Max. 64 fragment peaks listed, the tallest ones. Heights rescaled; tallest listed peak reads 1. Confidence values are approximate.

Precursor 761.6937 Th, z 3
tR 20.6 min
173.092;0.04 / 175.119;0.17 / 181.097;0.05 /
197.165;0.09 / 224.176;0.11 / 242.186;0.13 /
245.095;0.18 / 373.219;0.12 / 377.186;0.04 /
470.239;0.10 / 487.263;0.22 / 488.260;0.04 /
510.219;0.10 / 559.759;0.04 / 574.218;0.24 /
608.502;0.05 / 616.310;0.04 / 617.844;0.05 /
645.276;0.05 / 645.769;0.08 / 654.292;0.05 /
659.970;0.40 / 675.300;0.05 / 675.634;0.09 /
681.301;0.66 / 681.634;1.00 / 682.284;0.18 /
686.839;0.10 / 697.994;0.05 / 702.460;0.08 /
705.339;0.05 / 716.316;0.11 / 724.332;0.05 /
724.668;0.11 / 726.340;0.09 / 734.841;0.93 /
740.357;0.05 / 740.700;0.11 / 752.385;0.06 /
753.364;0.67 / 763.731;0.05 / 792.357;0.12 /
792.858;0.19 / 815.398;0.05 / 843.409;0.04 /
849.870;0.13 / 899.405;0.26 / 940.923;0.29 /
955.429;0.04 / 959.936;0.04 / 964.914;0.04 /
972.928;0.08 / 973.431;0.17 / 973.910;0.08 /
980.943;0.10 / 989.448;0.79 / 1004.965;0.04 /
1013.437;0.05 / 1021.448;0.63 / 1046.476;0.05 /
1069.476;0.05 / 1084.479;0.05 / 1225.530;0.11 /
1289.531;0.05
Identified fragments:
m/z 681.634: y17+++ isotope
m/z 734.841: y12++
m/z 989.448: y17-CH4SO++
m/z 753.364: y6+
m/z 681.301: y17+++
m/z 1021.448: y17++
m/z 940.923: y16-CH4SO++
m/z 899.405: y15++
m/z 574.218: internal PM[+15.9949]VDD
m/z 487.263: y4+
m/z 792.858: y13++ isotope
m/z 175.119: y1+
m/z 973.431: y16++ isotope
m/z 849.870: y14++
m/z 242.186: b2+
m/z 792.357: y13++
m/z 373.219: y3+
m/z 224.176: b2-H2O+
m/z 470.239: y4-NH3+
m/z 972.928: y16++
m/z 815.398: b7+
m/z 740.357: precursor-CH4SO+++
m/z 1069.476: y18-NH3++
m/z 1046.476: b18-NH3++
m/z 616.310: y5+
m/z 955.429: y8+
m/z 377.186: y6++
Best candidate: KLPM[+15.9949]VDDLRDESDHENPTR
Probability: 0.99
Formula: C93H151N29O36S
Precursor mass error: -0.2 ppm
Share of listed intensity explained: 71%
Backbone bonds with an ion: 12 of 18
Order not fixed by the main ion series: K1-L2, L8-E11, S12-D13, P17-T18

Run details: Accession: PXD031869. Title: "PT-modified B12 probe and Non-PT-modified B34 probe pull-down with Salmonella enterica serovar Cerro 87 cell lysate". The analysed material came from Salmonella enterica subsp. enterica serovar Cerro. Conditions of this sample: strain: Cerro 87; material: cell lysate pull-down; medium: LB; treatment: PT-modified DNA probe B12 pull-down. Proteolytic enzyme: trypsin. Run on Q Exactive.